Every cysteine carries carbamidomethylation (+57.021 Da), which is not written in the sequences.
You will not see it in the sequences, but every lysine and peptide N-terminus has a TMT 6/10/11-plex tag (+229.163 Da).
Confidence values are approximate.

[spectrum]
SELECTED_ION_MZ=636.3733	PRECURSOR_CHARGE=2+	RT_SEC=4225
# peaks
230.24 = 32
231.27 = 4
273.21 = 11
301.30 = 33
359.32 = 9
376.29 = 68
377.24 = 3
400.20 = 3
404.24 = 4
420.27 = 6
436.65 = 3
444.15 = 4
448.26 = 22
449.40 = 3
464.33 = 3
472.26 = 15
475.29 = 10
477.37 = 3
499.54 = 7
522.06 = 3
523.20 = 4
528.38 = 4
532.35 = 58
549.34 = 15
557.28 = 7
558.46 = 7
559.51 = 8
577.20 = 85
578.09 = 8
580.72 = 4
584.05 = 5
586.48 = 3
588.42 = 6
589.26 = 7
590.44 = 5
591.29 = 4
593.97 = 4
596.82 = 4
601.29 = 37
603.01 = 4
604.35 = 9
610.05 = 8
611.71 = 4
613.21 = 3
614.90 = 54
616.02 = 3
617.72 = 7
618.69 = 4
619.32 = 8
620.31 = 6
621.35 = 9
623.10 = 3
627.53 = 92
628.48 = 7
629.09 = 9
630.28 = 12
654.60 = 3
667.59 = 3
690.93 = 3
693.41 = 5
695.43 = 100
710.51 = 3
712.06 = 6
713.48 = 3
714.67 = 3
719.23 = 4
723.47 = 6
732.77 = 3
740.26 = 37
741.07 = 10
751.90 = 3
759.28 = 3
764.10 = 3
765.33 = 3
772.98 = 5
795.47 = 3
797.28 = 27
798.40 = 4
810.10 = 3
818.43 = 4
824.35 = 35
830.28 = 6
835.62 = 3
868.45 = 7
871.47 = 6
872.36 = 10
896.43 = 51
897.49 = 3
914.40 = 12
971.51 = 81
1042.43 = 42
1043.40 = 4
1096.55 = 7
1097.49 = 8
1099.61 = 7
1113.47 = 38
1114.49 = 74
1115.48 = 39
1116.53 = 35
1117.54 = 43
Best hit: AFEYGVK
Assignment confidence: confident
Modified residues: only the fixed ones
Calculated monoisotopic mass: 1270.7327 Da
Backbone bonds with an ion: 6 of 6
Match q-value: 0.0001
Protein match: Neuroendocrine convertase 1 (Pcsk1, P63239)
Residues: 287-293
Measured neutral mass: 1270.732 Da
Order taken from the database: none
Peak annotations: 273.21 (a1); 301.30 (b1); 359.32 (y1-NH3); 376.29 (y1); 377.24 (y1 iso1); 420.27 (a2); 448.26 (b2); 449.40 (b2 iso1); 475.29 (y2); 532.35 (y3); 549.34 (a3); 577.20 (b3); 578.09 (b3 iso1); 627.53 (parent-H2O++); 695.43 (y4); 740.26 (b4); 741.07 (b4 iso1); 797.28 (b5); 798.40 (b5 iso1); 824.35 (y5); 868.45 (a6); 896.43 (b6); 897.49 (b6 iso1); 971.51 (y6)

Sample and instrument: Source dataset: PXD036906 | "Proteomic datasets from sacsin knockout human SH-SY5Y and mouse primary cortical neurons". The sample originates from Mus musculus. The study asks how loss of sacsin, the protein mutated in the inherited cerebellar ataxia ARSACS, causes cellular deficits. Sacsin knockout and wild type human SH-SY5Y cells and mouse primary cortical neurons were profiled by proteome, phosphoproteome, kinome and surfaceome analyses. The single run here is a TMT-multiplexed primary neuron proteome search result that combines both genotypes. The protein sample was treated with trypsin for digestion. MS/MS fragmentation: CID. Expect fragment mass errors of up to 0.5 m/z.